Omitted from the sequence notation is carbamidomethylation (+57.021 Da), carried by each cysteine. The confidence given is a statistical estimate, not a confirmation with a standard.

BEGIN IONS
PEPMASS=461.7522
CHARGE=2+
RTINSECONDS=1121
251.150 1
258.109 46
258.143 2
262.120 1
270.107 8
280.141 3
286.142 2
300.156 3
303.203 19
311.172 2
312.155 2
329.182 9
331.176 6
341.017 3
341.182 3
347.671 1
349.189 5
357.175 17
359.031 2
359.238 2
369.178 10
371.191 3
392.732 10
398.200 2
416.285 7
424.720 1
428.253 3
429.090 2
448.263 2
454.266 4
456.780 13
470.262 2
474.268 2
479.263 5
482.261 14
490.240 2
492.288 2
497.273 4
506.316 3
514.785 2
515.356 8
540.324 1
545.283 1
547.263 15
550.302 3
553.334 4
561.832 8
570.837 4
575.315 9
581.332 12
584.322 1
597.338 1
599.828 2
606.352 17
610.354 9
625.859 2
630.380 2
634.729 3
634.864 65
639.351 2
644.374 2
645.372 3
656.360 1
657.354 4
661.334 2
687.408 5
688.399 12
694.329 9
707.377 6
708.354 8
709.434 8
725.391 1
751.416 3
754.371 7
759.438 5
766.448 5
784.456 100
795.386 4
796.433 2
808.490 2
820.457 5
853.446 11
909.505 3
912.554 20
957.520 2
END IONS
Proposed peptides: {"YAITDAIR": "strong"}
Mods: none
Molecular formula: C41H67N11O13
Error: -2.3 ppm
Intensity explained: 5%
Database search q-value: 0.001
Organism: Myxococcus xanthus
Ion assignments: y(3) (359.238), y(4) (474.268), y(5) (575.315), y(6) (688.399), y(7) (759.438)
Likely also present: IGAEVKPGDVLVGK, 3+, precursor 461.27. Ions: y(3) (303.203), b(4) (371.191), y(4) (416.285), b(5) (470.262), y(5) (515.356), y(6) (630.380), y(7) (687.408), y(8) (784.456), y(9) (912.554)

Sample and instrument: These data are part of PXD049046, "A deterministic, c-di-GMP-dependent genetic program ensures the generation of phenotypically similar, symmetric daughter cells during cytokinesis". Organism(s): Myxococcus xanthus. Conditions of this sample: material: cells; treatment: biotin 100 µM and cephalexin 35 µg/ml; time: 4 h; medium: 1% CTT liquid medium; extract: streptavidin enrichment of biotinylated proteins, on-bead tryptic digest. Enzyme used for proteolysis: trypsin. Measured on Orbitrap Exploris 480 (HCD).